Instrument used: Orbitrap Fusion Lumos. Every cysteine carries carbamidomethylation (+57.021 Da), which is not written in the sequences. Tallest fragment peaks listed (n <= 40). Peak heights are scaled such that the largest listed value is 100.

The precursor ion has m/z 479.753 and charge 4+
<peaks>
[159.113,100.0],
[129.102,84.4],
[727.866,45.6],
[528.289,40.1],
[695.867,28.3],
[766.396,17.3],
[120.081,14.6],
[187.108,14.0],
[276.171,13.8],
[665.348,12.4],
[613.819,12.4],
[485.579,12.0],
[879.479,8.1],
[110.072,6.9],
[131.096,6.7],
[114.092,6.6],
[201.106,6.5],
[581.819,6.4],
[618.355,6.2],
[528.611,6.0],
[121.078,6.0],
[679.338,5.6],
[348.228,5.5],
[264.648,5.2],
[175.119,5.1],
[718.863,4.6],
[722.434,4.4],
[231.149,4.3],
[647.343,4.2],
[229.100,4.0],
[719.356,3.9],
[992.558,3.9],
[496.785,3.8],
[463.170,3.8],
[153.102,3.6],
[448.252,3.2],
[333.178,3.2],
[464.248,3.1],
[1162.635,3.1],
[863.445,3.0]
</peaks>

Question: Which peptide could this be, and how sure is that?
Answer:
- SVFKPMSM(+15.99)LLTHPQQR [high]

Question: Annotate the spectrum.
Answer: {"159.113": "a2", "727.866": "y12^2+", "528.289": "y4", "695.867": "y12-64^2+", "766.396": "y6", "120.081": "imm F", "187.108": "b2", "276.171": "int(FK)", "665.348": "y5", "613.819": "y10^2+", "485.579": "y12^3+", "879.479": "y7", "110.072": "imm H", "201.106": "int(PM-28)", "581.819": "y10-64^2+", "679.338": "y11^2+", "264.648": "y4^2+", "175.119": "y1", "718.863": "y12-18^2+", "647.343": "y11-64^2+", "229.100": "int(PM)", "719.356": "y12-17^2+", "992.558": "y8", "496.785": "y8^2+", "463.170": "int(PMSM(+15.99))", "333.178": "y5^2+", "1162.635": "y10-64"}

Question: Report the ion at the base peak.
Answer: The ion a2 accounts for m/z 159.113: the first 2 residues (SV), charge 1+, minus CO.

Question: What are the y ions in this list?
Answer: y1, y4, y5, y6, y7, y8, y10, y11 and y12.

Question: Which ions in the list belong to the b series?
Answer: b2.

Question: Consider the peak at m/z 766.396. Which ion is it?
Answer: m/z 766.396 is labelled y6, which refers to the last 6 residues (THPQQR), charge 1+.